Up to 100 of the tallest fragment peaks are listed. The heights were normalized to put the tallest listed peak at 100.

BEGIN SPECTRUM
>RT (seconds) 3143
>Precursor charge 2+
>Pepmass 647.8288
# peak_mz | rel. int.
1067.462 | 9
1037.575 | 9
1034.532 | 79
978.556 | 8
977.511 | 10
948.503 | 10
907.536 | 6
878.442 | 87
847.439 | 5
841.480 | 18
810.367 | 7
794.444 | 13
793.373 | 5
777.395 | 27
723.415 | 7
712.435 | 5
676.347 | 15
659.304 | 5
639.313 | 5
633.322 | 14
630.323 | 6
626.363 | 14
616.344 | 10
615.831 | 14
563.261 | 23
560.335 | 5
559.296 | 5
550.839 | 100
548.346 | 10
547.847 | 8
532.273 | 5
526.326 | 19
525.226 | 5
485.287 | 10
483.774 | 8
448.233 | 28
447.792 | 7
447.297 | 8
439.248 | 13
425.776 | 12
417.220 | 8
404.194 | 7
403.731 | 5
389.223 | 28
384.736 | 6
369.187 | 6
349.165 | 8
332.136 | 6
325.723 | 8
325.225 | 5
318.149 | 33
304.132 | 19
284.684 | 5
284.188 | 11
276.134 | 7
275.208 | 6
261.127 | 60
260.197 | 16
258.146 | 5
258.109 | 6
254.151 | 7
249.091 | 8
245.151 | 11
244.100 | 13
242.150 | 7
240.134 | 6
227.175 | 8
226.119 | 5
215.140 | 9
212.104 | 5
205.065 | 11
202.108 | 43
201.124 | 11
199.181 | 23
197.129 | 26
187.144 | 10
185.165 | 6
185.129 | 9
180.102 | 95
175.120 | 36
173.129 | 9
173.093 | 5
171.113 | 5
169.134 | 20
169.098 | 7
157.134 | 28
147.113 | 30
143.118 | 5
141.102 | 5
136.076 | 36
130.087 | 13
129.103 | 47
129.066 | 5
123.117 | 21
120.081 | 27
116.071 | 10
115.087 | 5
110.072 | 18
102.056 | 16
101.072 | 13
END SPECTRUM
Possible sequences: {"LM(ox)GVTTLDVC(pam)R": "fairly confident, 90%"}
Modifications: oxidation on M2 and propionamide on C10; Chemical formula: C53H95N15O18S2; Calculated mass: 1293.6421 Da; Cleavages seen: 9 of 10; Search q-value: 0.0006; Stretches of unproven order: L1-M2
Explained peaks:
ion	m/z
y(1) +R	175.120
y(2) +C(pam)	349.165
y(3) +V	448.233
y(4) +D	563.261
y(5) +L	676.347
y(6) +T	777.395
y(7) +T	878.442
y(8) +V	977.511
y(9) +G	1034.532
b(2) +LM(ox)	261.127
b(3) +G	318.149
b(4) +V	417.220
y(2)-NH3	332.136
b(2)-CH4SO	197.129
b(3)-CH4SO	254.151
a(4)	389.223
prec-CH4SO^2+	615.831
prec-NH3^2+	639.313
internal-GVT-H2O	240.134
internal-GVT	258.146
internal-M(ox)GV	304.132

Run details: The sample was sourced from Ectocarpus siliculosus. Sample details: strain: Ec32; material: histones from isolated nuclei; extract: acid-extracted histones, SDS-PAGE gel band, protease digest. The sample was digested using trypsin. Measured on Q Exactive HF-X (HCD).